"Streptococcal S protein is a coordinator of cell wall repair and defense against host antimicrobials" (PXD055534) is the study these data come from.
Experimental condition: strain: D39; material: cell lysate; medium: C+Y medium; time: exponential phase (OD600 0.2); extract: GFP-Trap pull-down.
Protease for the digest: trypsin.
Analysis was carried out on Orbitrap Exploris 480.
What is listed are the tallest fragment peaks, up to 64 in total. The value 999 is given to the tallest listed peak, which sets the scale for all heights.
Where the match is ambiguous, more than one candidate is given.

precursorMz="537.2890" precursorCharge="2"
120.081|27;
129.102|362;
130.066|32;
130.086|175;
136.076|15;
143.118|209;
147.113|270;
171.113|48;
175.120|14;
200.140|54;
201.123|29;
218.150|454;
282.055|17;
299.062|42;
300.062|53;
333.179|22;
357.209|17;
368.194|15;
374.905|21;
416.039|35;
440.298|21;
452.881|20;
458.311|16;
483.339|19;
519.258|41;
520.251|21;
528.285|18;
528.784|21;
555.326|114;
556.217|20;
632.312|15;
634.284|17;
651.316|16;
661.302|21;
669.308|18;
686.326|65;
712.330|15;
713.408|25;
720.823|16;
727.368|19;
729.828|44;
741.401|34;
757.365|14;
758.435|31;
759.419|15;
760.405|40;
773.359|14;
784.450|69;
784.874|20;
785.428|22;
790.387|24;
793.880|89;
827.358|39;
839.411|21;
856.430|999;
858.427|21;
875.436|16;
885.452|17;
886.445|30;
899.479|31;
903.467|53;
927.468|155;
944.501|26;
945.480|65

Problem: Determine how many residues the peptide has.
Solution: 9 residues.

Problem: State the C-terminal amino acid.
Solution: Lysine, i.e. K.

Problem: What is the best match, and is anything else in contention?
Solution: GIIRDWDAK
Confidence in the match: firm, 99%

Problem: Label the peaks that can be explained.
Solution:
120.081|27 unassigned;
129.102|362 y1-H2O;
130.066|32 unassigned;
130.086|175 y1-NH3;
136.076|15 unassigned;
143.118|209 a2;
147.113|270 y1;
171.113|48 b2;
175.120|14 unassigned;
200.140|54 y2-H2O;
201.123|29 y2-NH3;
218.150|454 y2;
282.055|17 unassigned;
299.062|42 unassigned;
300.062|53 unassigned;
333.179|22 y3;
357.209|17 unassigned;
368.194|15 unassigned;
374.905|21 unassigned;
416.039|35 unassigned;
440.298|21 b4;
452.881|20 unassigned;
458.311|16 unassigned;
483.339|19 unassigned;
519.258|41 y4;
520.251|21 unassigned;
528.285|18 p-H2O++;
528.784|21 p-H2O++ iso1;
555.326|114 b5;
556.217|20 unassigned;
632.312|15 unassigned;
634.284|17 y5;
651.316|16 unassigned;
661.302|21 unassigned;
669.308|18 unassigned;
686.326|65 unassigned;
712.330|15 unassigned;
713.408|25 a6;
720.823|16 unassigned;
727.368|19 unassigned;
729.828|44 unassigned;
741.401|34 b6;
757.365|14 unassigned;
758.435|31 unassigned;
759.419|15 unassigned;
760.405|40 unassigned;
773.359|14 y6-NH3;
784.450|69 unassigned;
784.874|20 unassigned;
785.428|22 unassigned;
790.387|24 y6;
793.880|89 unassigned;
827.358|39 unassigned;
839.411|21 b7-NH3;
856.430|999 b7;
858.427|21 unassigned;
875.436|16 unassigned;
885.452|17 y7-H2O;
886.445|30 y7-NH3;
899.479|31 a8;
903.467|53 y7;
927.468|155 b8;
944.501|26 unassigned;
945.480|65 unassigned

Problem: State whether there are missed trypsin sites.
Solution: 1; cleavage was missed after R4.

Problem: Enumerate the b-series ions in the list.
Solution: b2, b4, b5, b6, b7 and b8.